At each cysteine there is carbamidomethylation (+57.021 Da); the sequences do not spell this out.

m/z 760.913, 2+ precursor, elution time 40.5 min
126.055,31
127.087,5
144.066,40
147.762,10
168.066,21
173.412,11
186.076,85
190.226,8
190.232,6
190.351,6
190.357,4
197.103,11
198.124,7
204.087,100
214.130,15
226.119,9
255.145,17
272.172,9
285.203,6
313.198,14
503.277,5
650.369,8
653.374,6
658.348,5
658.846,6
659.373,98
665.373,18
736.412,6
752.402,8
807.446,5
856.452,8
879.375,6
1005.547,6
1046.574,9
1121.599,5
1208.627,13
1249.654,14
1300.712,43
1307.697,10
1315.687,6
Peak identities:
m/z 272.17: y2
m/z 665.37: y6
m/z 736.41: y7
m/z 807.45: y8
m/z 1208.63: y10
m/z 1307.70: y11
m/z 214.13: b2
m/z 313.20: b3
m/z 856.45: b7
m/z 1121.60: b10
m/z 1249.65: b11
m/z 255.15: y2-NH3
m/z 197.10: b2-NH3
m/z 285.20: a3
m/z 752.40: precursor-NH3++
Ranking:
- GRVPT[HexNAc]AAPPAQPR (confidence 85%)
- none of these (confidence 15%)
Modified residues: an N-acetylhexosamine on T5; Chemical formula: C65H109N21O21; Bond coverage: 7 of 12; Organism: Homo sapiens; Precursor neutral mass: 1519.811 Da; Stretches of unproven order: G1-R2, P4-T5, P8-A10, P12-R13

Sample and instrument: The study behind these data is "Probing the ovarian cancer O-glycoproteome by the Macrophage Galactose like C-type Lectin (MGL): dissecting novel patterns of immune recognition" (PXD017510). The sample was taken from Homo sapiens. Sample details: strain: SKOV-3; material: total cell lysate; genotype: COSMC knockout (SimpleCell); medium: McCoy's 5a with 10% fetal calf serum; health: ovarian cancer; extract: VVA lectin weak affinity chromatography Tn-glycopeptide enrichment. The sample was digested using trypsin. Fragmentation by HCD; spectra measured on Orbitrap Fusion.